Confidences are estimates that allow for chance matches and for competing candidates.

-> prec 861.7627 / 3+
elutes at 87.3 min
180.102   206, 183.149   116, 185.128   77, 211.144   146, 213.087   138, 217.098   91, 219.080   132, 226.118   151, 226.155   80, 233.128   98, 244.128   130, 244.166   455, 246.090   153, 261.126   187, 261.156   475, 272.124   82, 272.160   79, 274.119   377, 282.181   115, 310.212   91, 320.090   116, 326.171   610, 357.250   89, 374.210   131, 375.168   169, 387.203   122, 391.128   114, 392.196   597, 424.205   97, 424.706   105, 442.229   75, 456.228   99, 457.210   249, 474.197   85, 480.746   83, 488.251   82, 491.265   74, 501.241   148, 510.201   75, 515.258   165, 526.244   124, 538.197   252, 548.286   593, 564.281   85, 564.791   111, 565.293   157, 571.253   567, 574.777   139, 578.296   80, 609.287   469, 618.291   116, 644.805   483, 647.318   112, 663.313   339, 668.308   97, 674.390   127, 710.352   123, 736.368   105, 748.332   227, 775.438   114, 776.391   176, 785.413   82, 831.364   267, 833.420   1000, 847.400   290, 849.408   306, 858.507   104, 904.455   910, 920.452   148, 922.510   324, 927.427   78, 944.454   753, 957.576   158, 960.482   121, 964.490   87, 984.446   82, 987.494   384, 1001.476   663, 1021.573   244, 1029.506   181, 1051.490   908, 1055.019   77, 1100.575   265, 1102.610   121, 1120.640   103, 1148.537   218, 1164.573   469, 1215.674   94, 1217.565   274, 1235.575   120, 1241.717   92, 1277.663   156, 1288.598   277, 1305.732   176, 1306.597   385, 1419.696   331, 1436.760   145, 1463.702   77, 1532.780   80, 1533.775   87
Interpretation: DPLMNPYLGFSALLM[+15.9949]AGLDGVMNK [fairly confident]; or PDLMNPYLGFSALLM[+15.9949]AGLDGVMNK [doubtful]
These differ by one swap of neighbours.
Modified residues: oxidation on M15 | Chemical formula: C115H183N27O34S3 | Theoretical neutral mass: 2582.2583 Da | Intensity explained: 60% | Bonds covered: 21 of 23 | Residues whose order the peaks leave open: D1-P2, N23-K24
Fragment ions (best match):
833.420 → y8
904.455 → y9
1051.490 → y10
944.454 → b8
1001.476 → b9
326.171 → b3
392.196 → y3
548.286 → y5
571.253 → b5
261.156 → y2
1164.573 → y11
987.494 → y10-CH4SO
663.313 → y6
1419.696 → b13
1288.598 → b12-H2O
1217.565 → b11-H2O
831.364 → b7
1100.575 → y11-CH4SO
457.210 → b4
1148.537 → b10
261.126 → int. LM[+15.9949]
776.391 → y7
375.168 → y3-NH3
1277.663 → y12
246.090 → int. MN
211.144 → int. PL
213.087 → b2
219.080 → int. M[+15.9949]A
374.210 → int. PYL
244.128 → y2-NH3
526.244 → y10++
1235.575 → b11
183.149 → int. PL-CO
456.228 → int. PLMN
668.308 → b6
1533.775 → b14 13C
984.446 → b9-NH3
272.124 → int. DGV
488.251 → int. NPYL
578.296 → int. PYLGF
1532.780 → b14
272.160 → int. SAL
927.427 → b8-NH3
185.128 → int. AL
1055.019 → y20-H2O++
491.265 → y4

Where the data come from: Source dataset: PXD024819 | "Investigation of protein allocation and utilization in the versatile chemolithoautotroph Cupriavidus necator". organism=Cupriavidus necator H16. Experimental condition: strain: H16 (DSM 428); genome: GCA_000009285.2; material: whole cells; setting: chemostat steady state; medium: minimal medium, ammonium limitation (fructose carbon source); dilution rate: 0.20 per hour. Cleavage enzyme: trypsin. Run on Q Exactive HF, fragmented with HCD.